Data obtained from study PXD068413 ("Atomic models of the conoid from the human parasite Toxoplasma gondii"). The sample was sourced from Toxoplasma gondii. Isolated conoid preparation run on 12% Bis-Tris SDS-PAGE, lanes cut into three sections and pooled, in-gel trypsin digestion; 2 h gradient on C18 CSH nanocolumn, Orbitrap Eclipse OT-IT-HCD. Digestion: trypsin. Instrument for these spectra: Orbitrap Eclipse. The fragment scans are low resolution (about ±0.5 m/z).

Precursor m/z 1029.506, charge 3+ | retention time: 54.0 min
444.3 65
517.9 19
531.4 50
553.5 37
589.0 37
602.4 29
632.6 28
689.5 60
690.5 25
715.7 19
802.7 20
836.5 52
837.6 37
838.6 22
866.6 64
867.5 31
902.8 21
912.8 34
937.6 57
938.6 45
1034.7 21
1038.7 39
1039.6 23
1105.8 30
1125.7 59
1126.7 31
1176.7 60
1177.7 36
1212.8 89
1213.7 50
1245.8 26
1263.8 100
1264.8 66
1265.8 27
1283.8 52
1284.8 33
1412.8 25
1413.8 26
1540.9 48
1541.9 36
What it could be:
  ERPAPVSEPAAASPSVGAEASSTTFSASPATR (prob. 98%)
PTMs: none | Theoretical neutral mass: 3085.4952 Da | Intensity explained: 92% | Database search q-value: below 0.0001 | Protein: Dihydrolipoamide acetyltransferase component of pyruvate dehydrogenase complex (TGME49_319920, A0A125YJJ9) | Species: Toxoplasma gondii | Neutral mass: 3085.496 Da | Order taken from the database: E1-E8, P9-A10, P14-V16, P29-R32
Ions assigned:
444.3: y4
517.9: b10 2+
531.4: y5
553.5: b11 2+
589.0: b12 2+
602.4: y6
632.6: b13 2+ or b6-H2O
689.5: y7
690.5: y7 isotope
715.7: b15-H2O 2+
802.7: b17 2+
836.5: y8
866.6: b8
867.5: b8 isotope
902.8: b19 2+
912.8: y19 2+
937.6: y9
1034.7: b10
1038.7: y10
1039.6: y10 isotope
1105.8: b11
1125.7: y11
1126.7: y11 isotope
1176.7: b12
1177.7: b12 isotope
1212.8: y12
1213.7: y12 isotope
1245.8: b13-H2O
1263.8: b13
1264.8: b13 isotope
1283.8: y13
1284.8: y13 isotope
1412.8: y14
1413.8: y14 isotope
1540.9: y16
1541.9: y16 isotope